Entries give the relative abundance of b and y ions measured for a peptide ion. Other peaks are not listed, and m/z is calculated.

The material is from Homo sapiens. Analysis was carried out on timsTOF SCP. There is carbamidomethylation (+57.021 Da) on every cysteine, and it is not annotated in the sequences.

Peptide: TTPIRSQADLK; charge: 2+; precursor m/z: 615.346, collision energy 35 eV
<peaks>
260.197 : 637 <y2>
413.239 : 294 <b4>
569.341 : 938 <b5>
661.352 : 370 <y6>
855.468 : 260 <b8>
970.495 : 157 <b9>
1027.589 : 999 <y9>
1083.579 : 363 <b10>
</peaks>

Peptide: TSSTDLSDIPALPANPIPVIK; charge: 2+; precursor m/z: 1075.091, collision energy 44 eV
<peaks>
456.318 : 509 <y4>
492.194 : 223 <b5>
569.402 : 333 <y5>
605.278 : 234 <b6>
666.455 : 359 <y6>
692.310 : 355 <b7>
780.498 : 300 <y7>
807.337 : 999 <b8>
851.535 : 337 <y8>
920.421 : 274 <b9>
948.588 : 326 <y9>
1061.672 : 315 <y10>
1088.511 : 157 <b11>
1201.595 : 340 <b12>
1229.762 : 318 <y12>
1342.846 : 220 <y13>
1457.873 : 216 <y14>
</peaks>

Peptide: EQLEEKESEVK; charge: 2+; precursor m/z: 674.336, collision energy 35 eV
<peaks>
462.256 : 852 <y4>
500.235 : 810 <b4>
591.298 : 326 <y5>
629.278 : 999 <b5>
719.393 : 641 <y6>
757.373 : 526 <b6>
848.436 : 652 <y7>
973.447 : 652 <b8>
977.479 : 463 <y8>
1090.563 : 683 <y9>
1102.490 : 883 <b9>
1201.558 : 505 <b10>
</peaks>

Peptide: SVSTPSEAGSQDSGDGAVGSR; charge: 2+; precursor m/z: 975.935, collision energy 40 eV
<peaks>
262.151 : 650 <y2>
319.172 : 726 <y3>
375.187 : 489 <b4>
418.241 : 747 <y4>
546.299 : 999 <y6>
688.315 : 601 <b7>
718.348 : 692 <y8>
759.352 : 713 <b8>
805.380 : 342 <y9>
903.405 : 335 <b10>
920.407 : 370 <y10>
1031.464 : 70 <b11>
1048.465 : 307 <y11>
1135.497 : 468 <y12>
1192.519 : 328 <y13>
1263.556 : 573 <y14>
</peaks>

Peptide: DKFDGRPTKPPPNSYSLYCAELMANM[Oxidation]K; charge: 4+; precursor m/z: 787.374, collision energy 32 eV
<peaks>
362.180 : 608 <y6^2>
408.191 : 465 <y3>
426.701 : 862 <y7^2>
462.220 : 919 <y8^2>
479.228 : 999 <y4>
542.235 : 701 <y9^2>
610.269 : 620 <y5>
623.767 : 484 <y10^2>
719.347 : 223 <b6>
723.353 : 540 <y6>
850.923 : 614 <b15^2>
852.395 : 335 <y7>
894.439 : 589 <b16^2>
923.432 : 478 <y8>
950.981 : 776 <b17^2>
1032.513 : 608 <b18^2>
1083.463 : 490 <y9>
1112.528 : 559 <b19^2>
1212.568 : 707 <b21^2>
1359.611 : 136 <y11>
</peaks>

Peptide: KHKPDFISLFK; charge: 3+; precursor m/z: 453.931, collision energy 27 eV
<peaks>
294.181 : 710 <y2>
303.672 : 999 <b5^2>
407.265 : 677 <y3>
477.264 : 497 <b8^2>
494.297 : 442 <y4>
607.381 : 339 <y5>
616.345 : 268 <y10^2>
753.404 : 262 <b6>
754.450 : 251 <y6>
953.520 : 218 <b8>
1094.625 : 224 <y9>
</peaks>

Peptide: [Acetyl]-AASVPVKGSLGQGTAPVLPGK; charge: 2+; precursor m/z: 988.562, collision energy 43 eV
<peaks>
301.187 : 999 <y3>
414.271 : 365 <y4>
610.392 : 437 <y6>
681.429 : 480 <y7>
695.409 : 322 <b7>
752.430 : 322 <b8>
839.462 : 288 <b9>
839.499 : 547 <y9>
952.546 : 307 <b10>
967.557 : 413 <y10>
1009.568 : 437 <b11>
1024.579 : 317 <y11>
1137.626 : 135 <b12>
1224.695 : 135 <y13>
1281.716 : 317 <y14>
</peaks>

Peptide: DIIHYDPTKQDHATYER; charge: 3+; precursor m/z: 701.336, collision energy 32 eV
<peaks>
342.202 : 710 <b3>
388.688 : 776 <y6^2>
467.225 : 545 <y3>
479.261 : 751 <b4>
639.310 : 413 <y5>
642.325 : 380 <b5>
663.820 : 347 <b11^2>
673.328 : 702 <y11^2>
730.842 : 818 <y12^2>
757.352 : 941 <b6>
776.369 : 850 <y6>
812.374 : 999 <y13^2>
880.903 : 702 <y14^2>
</peaks>

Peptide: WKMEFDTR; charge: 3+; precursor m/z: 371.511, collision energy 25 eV
<peaks>
276.167 : 999 <y2>
391.194 : 822 <y3>
538.262 : 492 <y4>
575.265 : 384 <b4>
667.305 : 515 <y5>
798.345 : 699 <y6>
</peaks>